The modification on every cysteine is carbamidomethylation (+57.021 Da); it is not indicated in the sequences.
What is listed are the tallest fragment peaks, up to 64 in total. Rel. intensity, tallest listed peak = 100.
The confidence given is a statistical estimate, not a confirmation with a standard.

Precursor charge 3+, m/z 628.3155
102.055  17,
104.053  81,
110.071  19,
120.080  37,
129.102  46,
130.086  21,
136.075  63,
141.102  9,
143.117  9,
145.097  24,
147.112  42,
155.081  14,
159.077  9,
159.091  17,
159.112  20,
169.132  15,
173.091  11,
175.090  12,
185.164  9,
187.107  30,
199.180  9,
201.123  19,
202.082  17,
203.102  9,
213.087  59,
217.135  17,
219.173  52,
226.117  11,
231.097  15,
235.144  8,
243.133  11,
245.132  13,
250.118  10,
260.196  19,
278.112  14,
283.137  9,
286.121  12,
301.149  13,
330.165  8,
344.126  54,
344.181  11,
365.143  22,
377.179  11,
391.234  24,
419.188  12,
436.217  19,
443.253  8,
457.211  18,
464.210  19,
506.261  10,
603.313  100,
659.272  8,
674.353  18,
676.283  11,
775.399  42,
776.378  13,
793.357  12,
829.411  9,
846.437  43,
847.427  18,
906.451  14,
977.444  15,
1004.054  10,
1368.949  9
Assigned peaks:
102.06: E immonium
104.05: M immonium
129.10: y1-H2O+
130.09: y1-NH3+
136.08: Y immonium
145.10: int. AT-CO
147.11: y1+
155.08: int. AT-H2O
159.11: a2+
173.09: int. AT
187.11: b2+
201.12: int. VT
202.08: int. SN
203.10: int. TE-CO
213.09: int. PD
217.14: int. LM-CO
231.10: int. TE
243.13: int. EL
245.13: int. LM
250.12: int. NY-CO
260.20: y2+
278.11: int. NY
283.14: b3-H2O+
301.15: b3+
330.17: int. VTE
344.13: int. PDM
344.18: int. TEL
365.14: int. SNY
377.18: int. NYV
391.23: y3+
436.22: a4+
457.21: int. PDML
464.21: b4+
506.26: y4+
603.31: y5+
674.35: y6+
775.40: y7+
829.41: y8-NH3+
846.44: y8+
906.45: b8+
Proposed sequence: VSNYVTELMATAPDMLK (prob. 99%)
Modified residues: none
Chemical formula: C82H135N19O27S2
Monoisotopic mass: 1881.9216 Da
Precursor error: +1.6 ppm
Share of listed intensity explained: 75%
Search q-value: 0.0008

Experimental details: Proteins were cut into peptides with trypsin. Recorded with HCD fragmentation (instrument: Q Exactive).